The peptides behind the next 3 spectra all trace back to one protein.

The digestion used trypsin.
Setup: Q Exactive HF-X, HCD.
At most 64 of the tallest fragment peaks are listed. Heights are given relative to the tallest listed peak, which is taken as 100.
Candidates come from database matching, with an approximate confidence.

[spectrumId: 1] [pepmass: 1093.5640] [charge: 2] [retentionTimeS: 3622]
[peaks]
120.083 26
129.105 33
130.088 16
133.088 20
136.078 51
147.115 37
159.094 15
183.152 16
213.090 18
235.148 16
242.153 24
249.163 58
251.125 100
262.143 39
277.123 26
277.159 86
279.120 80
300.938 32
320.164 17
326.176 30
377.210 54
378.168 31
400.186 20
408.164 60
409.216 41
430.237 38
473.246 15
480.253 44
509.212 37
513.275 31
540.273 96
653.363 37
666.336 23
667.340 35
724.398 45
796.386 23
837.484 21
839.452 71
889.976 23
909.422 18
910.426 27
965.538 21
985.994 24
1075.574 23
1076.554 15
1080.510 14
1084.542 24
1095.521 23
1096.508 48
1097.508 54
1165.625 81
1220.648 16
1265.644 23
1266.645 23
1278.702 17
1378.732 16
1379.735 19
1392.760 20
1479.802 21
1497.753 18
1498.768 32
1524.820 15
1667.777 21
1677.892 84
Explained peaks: 147.12: y1 +K | 377.21: y3 +TE | 540.27: y4 +Y | 653.36: y5 +I | 724.40: y6 +A | 837.48: y7 +I | 965.54: y8 +Q | 1165.63: y10 +AE | 1278.70: y11 +I | 1392.76: y12 +N | 1479.80: y13 +S | 1677.89: y15 +PT | 839.45: y15++ | 889.98: y16++ +T | 279.12: b2 +MF | 408.16: b3 +E | 509.21: b4 +T | 129.11: y1-H2O | 130.09: y1-NH3 | 251.13: a2 | 1084.54: parent-H2O++ | 242.15: internal QI | 249.16: internal IY-CO | 277.12: internal FE | 277.16: internal IY | 378.17: internal FET | 400.19: internal PTSN | 513.28: internal PTSNI | 120.08: imm F | 136.08: imm Y
Potential peptides:
- MFETPTSNIAEQIAIYTEK, 0.90

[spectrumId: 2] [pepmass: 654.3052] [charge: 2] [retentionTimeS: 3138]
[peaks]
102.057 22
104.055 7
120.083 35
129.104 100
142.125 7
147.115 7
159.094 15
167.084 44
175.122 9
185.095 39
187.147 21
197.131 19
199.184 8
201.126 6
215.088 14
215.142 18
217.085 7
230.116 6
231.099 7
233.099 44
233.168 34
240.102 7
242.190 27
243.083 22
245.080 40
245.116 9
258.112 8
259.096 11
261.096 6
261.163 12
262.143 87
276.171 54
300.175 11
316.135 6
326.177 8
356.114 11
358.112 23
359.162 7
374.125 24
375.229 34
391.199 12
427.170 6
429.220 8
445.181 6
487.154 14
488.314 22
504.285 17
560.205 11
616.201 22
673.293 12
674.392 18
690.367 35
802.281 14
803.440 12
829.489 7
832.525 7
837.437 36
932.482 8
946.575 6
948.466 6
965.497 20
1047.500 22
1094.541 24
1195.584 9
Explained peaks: 262.14: y2 +KD | 375.23: y3 +L | 488.31: y4 +L | 674.39: y5 +W | 803.44: y6 +E | 932.48: y7 +E | 261.10: b2 +EM | 245.12: y2-NH3 | 243.08: b2-H2O | 358.11: b3-H2O | 487.15: b4-H2O | 616.20: b5-H2O | 802.28: b6-H2O | 102.06: a1 | 233.10: a2 | 356.11: internal DEE-H2O | 374.13: internal DEE | 429.22: internal EWL | 445.18: internal EEW | 560.21: internal DEEW | 104.06: imm M | 159.09: imm W
Potential peptides:
- EMDEEWLLKD, 0.99

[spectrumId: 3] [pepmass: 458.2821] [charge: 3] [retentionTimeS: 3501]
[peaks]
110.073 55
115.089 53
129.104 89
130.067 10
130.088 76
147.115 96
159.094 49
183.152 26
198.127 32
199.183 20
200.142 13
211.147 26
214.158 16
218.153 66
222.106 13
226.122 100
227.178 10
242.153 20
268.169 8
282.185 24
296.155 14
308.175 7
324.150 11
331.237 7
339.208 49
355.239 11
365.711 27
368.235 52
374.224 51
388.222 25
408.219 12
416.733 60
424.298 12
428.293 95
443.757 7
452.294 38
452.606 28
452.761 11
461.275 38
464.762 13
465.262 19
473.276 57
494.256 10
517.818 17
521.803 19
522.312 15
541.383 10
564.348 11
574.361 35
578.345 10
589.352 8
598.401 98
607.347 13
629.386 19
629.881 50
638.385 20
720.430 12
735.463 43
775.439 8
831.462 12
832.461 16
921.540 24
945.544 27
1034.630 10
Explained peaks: 147.12: y1 +K | 218.15: y2 +A | 331.24: y3 +L | 428.29: y4 +P | 541.38: y5 +L | 598.40: y6 +G | 735.46: y7 +H | 368.24: y7++ | 921.54: y8 +W | 461.28: y8++ | 1034.63: y9 +I | 517.82: y9++ | 574.36: y10++ +L | 638.39: y11++ +Q | 226.12: b2 +PQ | 339.21: b3 +L | 452.29: b4 +I | 775.44: b6 +WH | 388.22: b6++ | 832.46: b7 +G | 416.73: b7++ | 945.54: b8 +L | 473.28: b8++ | 521.80: b9++ +P | 578.35: b10++ +L | 129.10: y1-H2O | 130.09: y1-NH3 | 200.14: y2-H2O | 452.76: y8-NH3++ | 629.88: y11-NH3++ | 408.22: b7-NH3++ | 464.76: b8-NH3++ | 198.13: a2 | 424.30: a4 | 452.61: parent-NH3+++ | 183.15: internal LP-CO | 199.18: internal LI-CO | 211.15: internal LP | 214.16: internal QL-CO | 227.18: internal LI | 242.15: internal QL | 268.17: internal GLP | 282.19: internal PLA | 296.16: internal WH-CO | 308.18: internal HGL | 324.15: internal WH | 355.24: internal QLI | 494.26: internal IWHG | 110.07: imm H | 159.09: imm W
Potential peptides:
- PQLIWHGLPLAK, 0.99

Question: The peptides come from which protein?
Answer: Pyruvate dehydrogenase E1 component subunit alpha (pdhA, A0A1D2LH44, Brochothrix thermosphacta).

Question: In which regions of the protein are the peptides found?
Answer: PQLIWHGLPLAK (109-120), EMDEEWLLKD (288-297), MFETPTSNIAEQIAIYTEK (350-368).

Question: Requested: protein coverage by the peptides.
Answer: Covered residues: 41/371 (11%).